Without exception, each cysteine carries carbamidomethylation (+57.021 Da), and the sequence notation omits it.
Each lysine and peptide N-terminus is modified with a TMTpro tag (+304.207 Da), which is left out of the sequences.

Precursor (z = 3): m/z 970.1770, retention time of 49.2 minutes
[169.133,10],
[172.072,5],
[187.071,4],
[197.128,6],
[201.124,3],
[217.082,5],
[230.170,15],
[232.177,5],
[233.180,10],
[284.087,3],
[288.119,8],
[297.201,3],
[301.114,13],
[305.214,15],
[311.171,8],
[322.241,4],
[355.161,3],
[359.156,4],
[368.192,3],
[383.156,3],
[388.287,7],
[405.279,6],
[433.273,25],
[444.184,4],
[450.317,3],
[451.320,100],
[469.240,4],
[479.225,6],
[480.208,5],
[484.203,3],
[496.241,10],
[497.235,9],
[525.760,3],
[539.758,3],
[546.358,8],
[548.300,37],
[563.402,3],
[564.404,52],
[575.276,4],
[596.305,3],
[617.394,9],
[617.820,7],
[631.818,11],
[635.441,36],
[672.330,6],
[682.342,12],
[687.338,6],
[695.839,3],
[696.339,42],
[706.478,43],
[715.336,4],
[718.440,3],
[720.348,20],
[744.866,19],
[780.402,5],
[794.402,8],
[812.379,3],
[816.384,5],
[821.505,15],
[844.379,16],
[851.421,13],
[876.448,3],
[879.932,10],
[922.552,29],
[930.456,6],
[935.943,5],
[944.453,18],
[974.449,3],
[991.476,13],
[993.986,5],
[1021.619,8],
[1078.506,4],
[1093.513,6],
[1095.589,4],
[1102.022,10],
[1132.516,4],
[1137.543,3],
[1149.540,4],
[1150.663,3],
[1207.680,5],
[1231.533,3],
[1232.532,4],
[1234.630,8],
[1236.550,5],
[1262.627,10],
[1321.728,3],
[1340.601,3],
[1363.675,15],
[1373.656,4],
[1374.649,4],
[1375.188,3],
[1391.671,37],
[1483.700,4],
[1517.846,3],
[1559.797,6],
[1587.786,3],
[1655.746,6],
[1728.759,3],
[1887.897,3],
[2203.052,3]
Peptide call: QDGDRDSALEPVNGEVTDAALK
Chance of being right: 0.99
Mods: only the fixed ones
Precursor mass error: +0.7 ppm
Explained intensity: 79%
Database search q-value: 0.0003
Protein match: Family with sequence similarity 169, member A (Fam169a, A0A8I6G2A6)
Protein's organism: Rattus norvegicus
Residues the ladder does not order: G3-D4
Ion assignments:
169.133	internal PV-CO
172.072	internal NG
187.071	internal GE
197.128	internal PV
201.124	internal VT
217.082	internal TD
288.119	internal TDA
301.114	internal NGE
305.214	cleaved tag
311.171	internal PVN
359.156	internal TDAA
368.192	internal PVNG
405.279	a1
433.273	b1
444.184	internal DGDR
451.320	y1
496.241	b6²⁺
497.235	internal PVNGE
539.758	b7²⁺
548.300	b2
564.404	y2
575.276	b8²⁺
596.305	internal PVNGEV
631.818	b9²⁺
635.441	y3
687.338	b10-H2O²⁺
696.339	b10²⁺
706.478	y4
720.348	b4
744.866	b11²⁺
794.402	b12²⁺
821.505	y5
851.421	b13²⁺
876.448	b5
879.932	b14²⁺
922.552	y6
935.943	b15-NH3²⁺
944.453	b15²⁺
974.449	b6-NH3
991.476	b6
993.986	b16²⁺
1021.619	y7
1078.506	b7
1093.513	b18-NH3²⁺
1102.022	b18²⁺
1132.516	b8-NH3
1137.543	b19²⁺
1149.540	b8
1150.663	y8
1207.680	y9
1234.630	a9
1262.627	b9
1321.728	y10
1363.675	a10
1373.656	b10-H2O
1374.649	b10-NH3
1391.671	b10
1517.846	y12
1559.797	a12
1587.786	b12
1887.897	b15
2203.052	b18

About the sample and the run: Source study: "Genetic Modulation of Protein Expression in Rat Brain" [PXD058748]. Sample from Rattus norvegicus. The sample: material: whole brain. The proteins had been digested by trypsin. The measurements used Orbitrap Fusion as the mass spectrometer and HCD for fragmentation.